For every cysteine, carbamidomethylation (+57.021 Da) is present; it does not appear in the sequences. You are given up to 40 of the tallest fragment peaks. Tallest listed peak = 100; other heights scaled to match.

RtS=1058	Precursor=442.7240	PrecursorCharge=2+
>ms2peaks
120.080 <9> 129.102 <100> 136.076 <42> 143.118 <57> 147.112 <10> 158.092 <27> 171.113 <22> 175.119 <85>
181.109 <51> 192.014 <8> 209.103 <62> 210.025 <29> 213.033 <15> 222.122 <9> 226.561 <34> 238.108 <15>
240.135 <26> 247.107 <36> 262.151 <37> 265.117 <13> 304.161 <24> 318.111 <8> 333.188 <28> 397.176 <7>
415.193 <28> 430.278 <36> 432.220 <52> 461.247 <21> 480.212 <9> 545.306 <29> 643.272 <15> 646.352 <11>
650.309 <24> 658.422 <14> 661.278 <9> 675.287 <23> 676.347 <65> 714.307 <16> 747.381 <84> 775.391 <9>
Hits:
1. HAMDAIAR (99%)
Modifications: none
Formula: C36H61N13O11S
Error: +0.0 ppm
Cleavages seen: 5 of 7
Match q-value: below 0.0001
Protein's organism: Fervidobacterium pennivorans
Observed mass: 883.433 Da
Matched peaks:
  175.119 y1
  430.278 y4
  545.306 y5
  676.347 y6
  747.381 y7
  209.103 b2
  158.092 y1-NH3
  181.109 a2
  318.111 AMD internal

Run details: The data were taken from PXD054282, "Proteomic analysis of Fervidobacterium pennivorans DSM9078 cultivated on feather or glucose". The sample was sourced from Fervidobacterium pennivorans DSM 9078. Conditions of this sample: strain: DSM 9078; genome: CP003260. Digestion of the proteins employed trypsin. Data acquired on Orbitrap Exploris 480.